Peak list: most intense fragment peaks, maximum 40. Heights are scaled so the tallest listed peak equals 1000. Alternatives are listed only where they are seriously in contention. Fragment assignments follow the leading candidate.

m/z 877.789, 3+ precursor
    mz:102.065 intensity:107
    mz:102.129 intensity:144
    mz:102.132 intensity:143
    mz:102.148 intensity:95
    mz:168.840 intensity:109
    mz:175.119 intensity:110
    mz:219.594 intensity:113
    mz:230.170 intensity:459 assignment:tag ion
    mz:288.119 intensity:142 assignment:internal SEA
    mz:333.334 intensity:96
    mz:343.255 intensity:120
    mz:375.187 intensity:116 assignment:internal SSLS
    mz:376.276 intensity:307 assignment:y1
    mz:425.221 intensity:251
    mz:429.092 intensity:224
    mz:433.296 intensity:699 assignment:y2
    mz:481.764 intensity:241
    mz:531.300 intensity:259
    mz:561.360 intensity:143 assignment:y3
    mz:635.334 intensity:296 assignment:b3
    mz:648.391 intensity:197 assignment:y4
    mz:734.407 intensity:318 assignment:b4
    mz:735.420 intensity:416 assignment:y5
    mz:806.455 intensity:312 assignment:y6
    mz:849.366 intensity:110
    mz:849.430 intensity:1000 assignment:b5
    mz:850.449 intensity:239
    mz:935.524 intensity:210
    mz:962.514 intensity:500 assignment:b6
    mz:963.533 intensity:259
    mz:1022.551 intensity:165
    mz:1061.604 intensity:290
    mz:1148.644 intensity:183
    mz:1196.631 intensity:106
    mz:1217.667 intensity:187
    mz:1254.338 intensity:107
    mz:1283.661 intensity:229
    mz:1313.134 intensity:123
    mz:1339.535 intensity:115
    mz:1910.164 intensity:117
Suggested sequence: [TMT6plex]-QNYVDLVSSLSSSSEASSQGK[TMT6plex] - 99%
PTMs: a TMT 6/10/11-plex tag on the N-terminus and a TMT 6/10/11-plex tag on K21
Calculated monoisotopic mass: 2630.3441 Da
Explained intensity: 52%
Backbone bonds with an ion: 10 of 20
From protein: Enoyl-CoA delta isomerase 2 (Eci2, Q5XIC0)
Residues: 107-127
Protein's organism: Rattus norvegicus

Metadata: The origin of the sample is Rattus norvegicus. Recorded for this sample: strain: INS-1E; material: cell lysate; medium: Krebs-Ringer bicarbonate HEPES buffer; multiplexed conditions: high glucose 16.7 mM and low glucose 2.5 mM at 5, 30 and 60 min. The protein sample was treated with trypsin for digestion. The data come from LTQ Orbitrap Elite.